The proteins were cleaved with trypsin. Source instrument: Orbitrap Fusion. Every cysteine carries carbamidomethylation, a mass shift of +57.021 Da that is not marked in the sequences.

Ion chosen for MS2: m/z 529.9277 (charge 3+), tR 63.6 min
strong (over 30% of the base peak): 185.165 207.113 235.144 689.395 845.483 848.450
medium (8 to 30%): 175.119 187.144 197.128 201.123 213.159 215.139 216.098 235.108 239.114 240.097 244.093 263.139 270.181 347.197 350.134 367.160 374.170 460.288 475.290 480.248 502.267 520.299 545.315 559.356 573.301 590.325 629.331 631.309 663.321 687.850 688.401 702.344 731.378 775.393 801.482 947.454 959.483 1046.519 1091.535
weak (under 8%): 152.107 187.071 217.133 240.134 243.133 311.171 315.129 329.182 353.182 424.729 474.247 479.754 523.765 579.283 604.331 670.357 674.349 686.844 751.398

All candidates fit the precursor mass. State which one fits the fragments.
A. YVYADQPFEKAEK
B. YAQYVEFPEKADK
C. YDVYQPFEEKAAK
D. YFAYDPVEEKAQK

It is A, YVYADQPFEKAEK.

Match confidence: firm
Peak labels: {"235.14": "a2+", "263.14": "b2+", "315.13": "internal-ADQ", "329.18": "y3-H2O+", "350.13": "internal-YAD", "374.17": "internal-PFE", "424.73": "y7++", "475.29": "y4+", "479.75": "y8-H2O++", "480.25": "y8-NH3++", "502.27": "internal-PFEK", "573.30": "internal-PFEKA", "604.33": "y5+", "663.32": "y11++", "702.34": "internal-PFEKAE", "751.40": "y6+", "848.45": "y7+", "959.48": "y8-NH3+", "1091.54": "y9+"}
Probably co-isolated: LVGVVSSAVAR (2+), giving y1+ 175.12, b2+ 213.16, b3+ 270.18, y6+ 590.33, y7+ 689.40, y9+ 845.48